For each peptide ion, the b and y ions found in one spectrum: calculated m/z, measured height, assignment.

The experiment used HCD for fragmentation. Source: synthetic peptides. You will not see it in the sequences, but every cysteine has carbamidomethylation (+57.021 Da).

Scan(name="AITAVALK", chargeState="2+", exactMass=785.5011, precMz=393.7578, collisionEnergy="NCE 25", mz=np.array([147.113,185.128,251.173,260.197,286.176,301.697,331.234,357.213,358.239,430.302,456.282,501.340,527.319,602.387,715.471]), rel_int=np.array([3,17,1,5,2,2,6,2,1,8,4,10,1,100,2]), ann=["y1","b2","y5++","y2","b3","y6++","y3","b4","y7++","y4","b5","y5","b6","y6","y7"])

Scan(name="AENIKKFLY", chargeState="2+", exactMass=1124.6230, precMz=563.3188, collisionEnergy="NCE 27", mz=np.array([182.081,201.087,295.165,315.130,416.240,428.214,442.234,463.279,472.782,527.800,556.309,570.329,684.404,698.424,811.508,831.472,925.551,944.556,1054.593]), rel_int=np.array([44,64,24,51,5,15,4,95,100,36,3,26,14,63,25,35,40,30,2]), ann=["y1","b2","y2","b3","b7++","b4","y3","y7++","b8++","y8++","b5","y4","b6","y5","y6","b7","y7","b8","y8"])

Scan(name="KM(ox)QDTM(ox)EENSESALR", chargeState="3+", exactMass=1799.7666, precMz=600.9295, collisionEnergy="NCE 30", mz=np.array([175.119,223.640,276.138,288.203,310.639,331.677,359.240,384.157,388.698,404.196,446.272,448.678,453.220,513.199,519.223,570.221,575.315,591.259,613.737,620.271,641.783,662.347,767.306,776.390,896.349,905.432,1025.391,1034.475,1139.434,1226.466]), rel_int=np.array([17,1,9,11,8,3,19,13,3,9,84,22,1,10,21,5,57,3,14,30,1,80,31,100,29,19,11,12,3,1]), ann=["y1","y4++","b2","y2","b5++","y6++","y3","b6++","y7++","b3","y4","b7++","y8++","b8++","b4","b9++","y5","y10++","b10++","b5","y11++","y6","b6","y7","b7","y8","b8","y9","b9","b10"])

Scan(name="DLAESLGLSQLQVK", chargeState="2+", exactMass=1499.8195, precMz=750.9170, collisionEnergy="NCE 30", mz=np.array([147.113,229.118,246.181,300.155,374.240,429.198,487.324,516.230,615.382,629.314,686.336,702.414,799.420,815.499,872.520,985.604,1072.636,1201.679,1272.716]), rel_int=np.array([20,67,13,47,17,15,17,11,11,4,9,51,4,22,100,26,39,16,11]), ann=["y1","b2","y2","b3","y3","b4","y4","b5","y5","b6","b7","y6","b8","y7","y8","y9","y10","y11","y12"])

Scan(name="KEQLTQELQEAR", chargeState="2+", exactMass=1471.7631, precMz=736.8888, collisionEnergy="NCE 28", mz=np.array([175.119,246.156,258.145,375.199,386.203,499.287,503.257,600.335,608.320,616.341,672.841,745.384,857.436,873.442,970.520,974.490,1087.574,1098.579,1215.633,1227.622,1298.659,1344.675]), rel_int=np.array([17,44,12,17,17,22,22,11,7,29,6,37,9,54,9,100,51,4,39,15,6,34]), ann=["y1","y2","b2","y3","b3","b4","y4","b5","y10++","y5","y11++","y6","b7","y7","b8","y8","y9","b9","y10","b10","b11","y11"])

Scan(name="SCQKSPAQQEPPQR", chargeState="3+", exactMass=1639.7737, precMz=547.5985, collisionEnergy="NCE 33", mz=np.array([175.119,248.070,249.145,296.131,303.178,344.658,376.129,377.696,380.176,400.230,441.725,444.206,497.283,504.223,508.235,525.770,569.286,572.756,591.255,626.326,633.333,697.363,754.384,759.345,777.378,882.443,887.404,953.480,1015.463,1050.533,1137.565,1144.505]), rel_int=np.array([5,18,22,1,2,5,4,1,5,13,1,7,100,8,6,3,1,2,10,18,5,3,22,12,1,5,6,1,1,3,3,2]), ann=["y1","b2","y4++","b5++","y2","b6++","b3","y6++","b7++","y3","y7++","b8++","y4","b4","b9++","y9++","y10++","b10++","b5","y5","y11++","y12++","y6","b7","y13++","y7","b8","y8","b9","y9","y10","b10"])

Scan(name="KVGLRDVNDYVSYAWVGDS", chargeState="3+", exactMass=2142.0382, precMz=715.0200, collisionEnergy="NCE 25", mz=np.array([106.050,221.077,278.098,377.167,499.275,563.246,580.807,630.341,673.857,755.388,790.907,883.947,933.481,961.992,1019.505]), rel_int=np.array([11,15,8,21,3,7,4,13,10,13,100,83,31,10,6]), ann=["y1","y2","y3","y4","b9++","y5","b10++","b11++","b12++","b13++","b14++","b15++","b16++","b17++","b18++"])

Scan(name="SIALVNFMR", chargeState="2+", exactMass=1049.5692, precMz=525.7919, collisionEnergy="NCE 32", mz=np.array([175.119,201.123,272.160,567.271,666.339,779.423,850.460]), rel_int=np.array([28,55,30,23,44,30,100]), ann=["y1","b2","b3","y4","y5","y6","y7"])

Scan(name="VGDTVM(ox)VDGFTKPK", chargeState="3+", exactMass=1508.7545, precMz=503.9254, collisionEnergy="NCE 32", mz=np.array([147.113,157.097,237.158,244.166,272.124,310.692,339.203,372.261,373.172,396.716,446.250,472.240,473.308,519.768,569.302,619.276,619.826,620.377,677.398,682.332,705.850,718.344,792.425,891.493,1038.529,1137.597]), rel_int=np.array([15,36,1,100,21,5,8,25,35,8,5,37,36,40,26,23,20,10,89,1,75,2,99,70,52,4]), ann=["y1","b2","y4++","y2","b3","y5++","y6++","y3","b4","y7++","y8++","b5","y4","y9++","y10++","b6","y11++","y5","y6","b13++","y13++","b7","y7","y8","y9","y10"])

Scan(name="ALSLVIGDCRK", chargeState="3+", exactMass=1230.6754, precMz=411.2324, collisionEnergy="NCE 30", mz=np.array([147.113,185.128,232.126,272.160,303.214,318.150,374.692,424.226,463.245,480.768,524.284,578.271,635.293,748.377,847.445]), rel_int=np.array([5,26,6,2,1,11,36,32,46,10,29,10,100,92,36]), ann=["y1","b2","y3++","b3","y2","y5++","y6++","y7++","y3","y8++","y9++","y4","y5","y6","y7"])

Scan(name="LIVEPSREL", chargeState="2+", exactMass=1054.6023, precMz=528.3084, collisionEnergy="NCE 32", mz=np.array([132.102,227.175,301.169,326.244,365.690,417.246,455.286,471.766,504.278,601.330,730.373,829.441,924.515,942.525]), rel_int=np.array([1,40,15,6,1,1,1,1,3,89,36,100,1,5]), ann=["y1","b2","y5++","b3","y6++","y3","b4","y8++","y4","y5","y6","y7","b8","y8"])